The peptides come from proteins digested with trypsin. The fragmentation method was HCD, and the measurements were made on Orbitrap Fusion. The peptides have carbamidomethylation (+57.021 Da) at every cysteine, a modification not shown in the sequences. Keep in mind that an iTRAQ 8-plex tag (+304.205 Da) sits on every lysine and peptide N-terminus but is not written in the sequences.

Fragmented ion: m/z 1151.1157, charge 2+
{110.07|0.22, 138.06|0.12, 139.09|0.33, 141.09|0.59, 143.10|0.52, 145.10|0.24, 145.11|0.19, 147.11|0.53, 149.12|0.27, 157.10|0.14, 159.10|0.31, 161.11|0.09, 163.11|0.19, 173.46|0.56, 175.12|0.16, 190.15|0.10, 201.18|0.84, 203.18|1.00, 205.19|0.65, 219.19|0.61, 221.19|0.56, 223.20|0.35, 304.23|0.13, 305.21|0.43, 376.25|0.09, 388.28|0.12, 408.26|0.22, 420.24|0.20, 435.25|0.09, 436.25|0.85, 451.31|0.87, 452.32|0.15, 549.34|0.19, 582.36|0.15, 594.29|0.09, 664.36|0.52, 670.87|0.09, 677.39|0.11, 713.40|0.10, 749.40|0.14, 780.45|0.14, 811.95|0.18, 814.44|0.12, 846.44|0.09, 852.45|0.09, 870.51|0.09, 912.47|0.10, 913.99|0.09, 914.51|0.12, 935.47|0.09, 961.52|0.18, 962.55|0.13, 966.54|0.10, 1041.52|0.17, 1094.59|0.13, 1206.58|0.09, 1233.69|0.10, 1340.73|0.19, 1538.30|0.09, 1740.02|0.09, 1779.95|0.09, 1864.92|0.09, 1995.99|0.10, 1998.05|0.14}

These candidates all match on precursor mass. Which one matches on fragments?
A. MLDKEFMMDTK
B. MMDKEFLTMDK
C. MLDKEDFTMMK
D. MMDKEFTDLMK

The answer is C. b and y ions matched: 4 for A, 2 for B, 10 for C and 3 for D.

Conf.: very strong, 99%
Labelled peaks:
ion	m/z
y1	451.31
b1	436.25
b3	664.36
a1	408.26
b6	1340.73
b2	549.34
y5	961.52
y2	582.36
y4	814.44
y3	713.40
y7-H2O^2+	594.29
b6^2+	670.87